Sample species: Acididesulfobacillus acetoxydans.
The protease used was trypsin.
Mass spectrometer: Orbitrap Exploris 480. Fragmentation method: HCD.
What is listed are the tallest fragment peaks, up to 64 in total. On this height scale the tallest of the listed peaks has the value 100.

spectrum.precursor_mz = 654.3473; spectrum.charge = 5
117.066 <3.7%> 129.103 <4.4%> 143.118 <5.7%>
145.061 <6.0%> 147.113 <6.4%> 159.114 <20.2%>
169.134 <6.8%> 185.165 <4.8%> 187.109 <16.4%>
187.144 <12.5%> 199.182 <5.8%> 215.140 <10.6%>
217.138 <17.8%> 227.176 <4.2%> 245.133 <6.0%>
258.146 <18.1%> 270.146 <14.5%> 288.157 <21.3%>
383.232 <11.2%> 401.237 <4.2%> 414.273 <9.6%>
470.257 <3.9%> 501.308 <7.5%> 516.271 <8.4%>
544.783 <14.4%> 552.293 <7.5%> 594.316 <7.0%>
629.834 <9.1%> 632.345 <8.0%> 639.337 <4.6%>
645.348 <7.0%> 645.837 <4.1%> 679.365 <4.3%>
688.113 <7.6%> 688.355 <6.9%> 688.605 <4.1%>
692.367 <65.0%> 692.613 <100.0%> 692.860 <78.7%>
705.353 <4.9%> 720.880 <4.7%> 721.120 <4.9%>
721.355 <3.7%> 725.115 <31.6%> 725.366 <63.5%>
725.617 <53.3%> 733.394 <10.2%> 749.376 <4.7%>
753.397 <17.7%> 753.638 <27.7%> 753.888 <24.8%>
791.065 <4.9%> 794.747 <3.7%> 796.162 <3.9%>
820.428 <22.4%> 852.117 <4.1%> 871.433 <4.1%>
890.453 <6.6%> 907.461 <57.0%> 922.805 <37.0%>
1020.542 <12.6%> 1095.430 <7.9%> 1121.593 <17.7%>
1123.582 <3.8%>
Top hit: SGIIMPDTAKEKPQEGEVVAVGPGKMEKGER (very likely, 90%)
Modifications: none; Elemental formula: C139H235N39O47S2; Monoisotopic mass: 3266.6639 Da; Explained intensity: 13%; Protein match: Co-chaperonin GroES (groES, A0A8S0XB40); Protein positions: 23-53; Taxon: Acididesulfobacillus acetoxydans; Observed mass: 3266.700 Da; Residues whose order the peaks leave open: S1-G2, I4-M5, T8-A9, K10-V18, P23-K25, M26-R31
Assigned peaks: a2 at 117.066, b2 at 145.061, b3 at 258.146, y9²⁺ at 516.271, y10²⁺ at 544.783, y11²⁺ at 594.316, y12²⁺ at 629.834, y13²⁺ at 679.365, y6 at 749.376, y22³⁺ at 794.747, y24³⁺ at 852.117, y25³⁺ at 890.453, y26³⁺ at 922.805
Looks chimeric with: SVTLSSTMSPAVK, 2+, precursor 654.35. Ions: y1 at 147.113, b2 at 187.109, b3 at 288.157, y4 at 414.273, y5 at 501.308, y6 at 632.345, y7 at 733.394, y8 at 820.428, y9 at 907.461, y10 at 1020.542, y11 at 1121.593